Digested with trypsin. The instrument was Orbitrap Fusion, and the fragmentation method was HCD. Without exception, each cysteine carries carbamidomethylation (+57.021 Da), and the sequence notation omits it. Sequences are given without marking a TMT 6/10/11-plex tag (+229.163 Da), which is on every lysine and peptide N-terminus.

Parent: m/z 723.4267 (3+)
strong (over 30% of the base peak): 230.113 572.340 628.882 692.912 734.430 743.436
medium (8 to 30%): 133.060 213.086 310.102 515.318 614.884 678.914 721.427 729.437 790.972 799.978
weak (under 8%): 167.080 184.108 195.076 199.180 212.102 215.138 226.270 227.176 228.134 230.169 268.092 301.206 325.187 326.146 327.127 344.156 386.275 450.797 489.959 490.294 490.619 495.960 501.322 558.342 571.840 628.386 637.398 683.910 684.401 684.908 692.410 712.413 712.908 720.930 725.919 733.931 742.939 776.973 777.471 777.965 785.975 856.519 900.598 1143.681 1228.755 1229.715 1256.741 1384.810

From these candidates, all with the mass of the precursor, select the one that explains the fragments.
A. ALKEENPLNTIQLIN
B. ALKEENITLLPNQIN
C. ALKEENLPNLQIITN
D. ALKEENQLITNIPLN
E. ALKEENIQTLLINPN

Pick E, ALKEENIQTLLINPN. Matching b and y ions: 9 for A, 10 for B, 12 for C, 11 for D and 15 for E.

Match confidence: confident
What each peak is: 133.060: y1, 199.180: int LL-CO, 212.102: y2-H2O, 213.086: y2-NH3, 215.138: int TL, 227.176: int LL, 228.134: int NI, 230.113: y2, 230.169: cleaved tag, 301.206: b1, 325.187: int INP, 326.146: y3-H2O, 327.127: y3-NH3, 344.156: y3, 386.275: b3^2, 450.797: b4^2, 515.318: b5^2, 572.340: b6^2, 628.882: b7^2, 683.910: b8-H2O^2, 684.401: b8-NH3^2, 684.908: b8-NH3^2 M+1, 692.912: b8^2, 729.437: int LKEE, 734.430: b9-H2O^2, 743.436: b9^2, 790.972: b10-H2O^2, 799.978: b10^2, 856.519: b11^2, 1143.681: b6, 1384.810: b8